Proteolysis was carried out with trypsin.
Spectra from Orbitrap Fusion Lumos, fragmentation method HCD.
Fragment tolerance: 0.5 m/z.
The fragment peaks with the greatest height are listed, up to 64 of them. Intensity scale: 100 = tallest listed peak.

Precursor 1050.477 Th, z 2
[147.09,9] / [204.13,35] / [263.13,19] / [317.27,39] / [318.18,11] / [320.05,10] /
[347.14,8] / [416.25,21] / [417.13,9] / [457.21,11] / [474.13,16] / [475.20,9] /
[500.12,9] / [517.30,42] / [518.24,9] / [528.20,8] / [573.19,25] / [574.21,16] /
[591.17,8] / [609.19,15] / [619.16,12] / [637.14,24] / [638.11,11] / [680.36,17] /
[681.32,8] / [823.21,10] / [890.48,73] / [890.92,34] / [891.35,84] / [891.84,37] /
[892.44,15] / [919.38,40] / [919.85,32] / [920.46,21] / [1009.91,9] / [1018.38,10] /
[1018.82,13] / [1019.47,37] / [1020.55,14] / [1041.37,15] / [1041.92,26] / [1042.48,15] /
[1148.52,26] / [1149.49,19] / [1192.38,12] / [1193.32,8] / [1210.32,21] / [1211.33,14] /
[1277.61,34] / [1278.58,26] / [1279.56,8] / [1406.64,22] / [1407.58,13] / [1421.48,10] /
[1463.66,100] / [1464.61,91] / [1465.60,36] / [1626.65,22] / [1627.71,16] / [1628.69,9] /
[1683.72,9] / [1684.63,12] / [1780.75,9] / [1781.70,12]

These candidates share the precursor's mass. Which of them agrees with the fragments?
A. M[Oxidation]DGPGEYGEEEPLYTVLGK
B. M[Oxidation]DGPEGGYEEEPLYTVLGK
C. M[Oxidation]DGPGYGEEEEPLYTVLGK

C
The b and y ion matches total 22 for A, 20 for B and 25 for C.

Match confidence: 99%
Ions assigned: 147.09 -> y(1), 204.13 -> y(2), 263.13 -> b(2), 317.27 -> y(3), 320.05 -> b(3), 416.25 -> y(4), 417.13 -> b(4), 474.13 -> b(5), 517.30 -> y(5), 518.24 -> y(5) iso1, 609.19 -> a(6), 619.16 -> b(6)-H2O, 637.14 -> b(6), 638.11 -> b(6) iso1, 680.36 -> y(6), 681.32 -> y(6) iso1, 823.21 -> b(8), 890.48 -> y(8), 891.35 -> y(16) 2+, 919.38 -> y(17) 2+, 1019.47 -> y(9), 1020.55 -> y(9) iso1, 1041.37 -> prec-H2O 2+, 1148.52 -> y(10), 1149.49 -> y(10) iso1, 1192.38 -> b(11)-H2O, 1193.32 -> b(11)-H2O iso1, 1210.32 -> b(11), 1211.33 -> b(11) iso1, 1277.61 -> y(11), 1278.58 -> y(11) iso1, 1406.64 -> y(12), 1407.58 -> y(12) iso1, 1463.66 -> y(13), 1464.61 -> y(13) iso1, 1626.65 -> y(14), 1627.71 -> y(14) iso1, 1683.72 -> y(15), 1684.63 -> b(15), 1780.75 -> y(16)